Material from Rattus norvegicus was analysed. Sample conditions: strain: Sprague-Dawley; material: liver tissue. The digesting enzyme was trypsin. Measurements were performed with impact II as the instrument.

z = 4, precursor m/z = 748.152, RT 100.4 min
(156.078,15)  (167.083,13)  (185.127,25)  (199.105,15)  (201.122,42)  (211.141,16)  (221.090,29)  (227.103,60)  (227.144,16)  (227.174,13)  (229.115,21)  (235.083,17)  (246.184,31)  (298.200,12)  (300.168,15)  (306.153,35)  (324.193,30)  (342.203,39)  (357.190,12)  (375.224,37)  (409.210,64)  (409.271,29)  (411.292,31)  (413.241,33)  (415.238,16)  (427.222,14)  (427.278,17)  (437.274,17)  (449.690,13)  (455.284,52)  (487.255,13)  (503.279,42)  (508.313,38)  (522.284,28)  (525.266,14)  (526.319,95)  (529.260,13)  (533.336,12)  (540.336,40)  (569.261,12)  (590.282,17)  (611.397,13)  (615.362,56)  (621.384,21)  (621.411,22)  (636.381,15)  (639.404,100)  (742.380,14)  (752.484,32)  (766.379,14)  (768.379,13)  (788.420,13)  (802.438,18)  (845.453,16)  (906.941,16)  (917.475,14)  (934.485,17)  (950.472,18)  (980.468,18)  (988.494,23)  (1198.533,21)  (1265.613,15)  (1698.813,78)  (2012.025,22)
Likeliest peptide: EVLLALLPELSIPAHQNYADWLQEVK - 0.99
PTMs: none
Monoisotopic mass: 2988.5961 Da
Intensity explained: 58%
Bonds covered: 15 of 25
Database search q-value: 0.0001
Protein match: Ribosome-binding protein 1 (Rrbp1, F1M853)
Location: 1112-1137
Species: Rattus norvegicus
Peak annotations:
mz,ion
246.184,y2
375.224,y3
503.279,y4
802.438,y6
917.475,y7
988.494,y8
1265.613,y10
1698.813,y14
2012.025,y17
229.115,b2
342.203,b3
455.284,b4
526.319,b5
639.404,b6
752.484,b7
300.168,y5-NH3 2+
324.193,b3-H2O
437.274,b4-H2O
508.313,b5-H2O
621.384,b6-H2O
201.122,a2
185.127,LA internal
199.105,PE-CO internal
211.141,LP internal
227.103,PE internal
227.174,LL internal
306.153,PAH internal
411.292,LLAL internal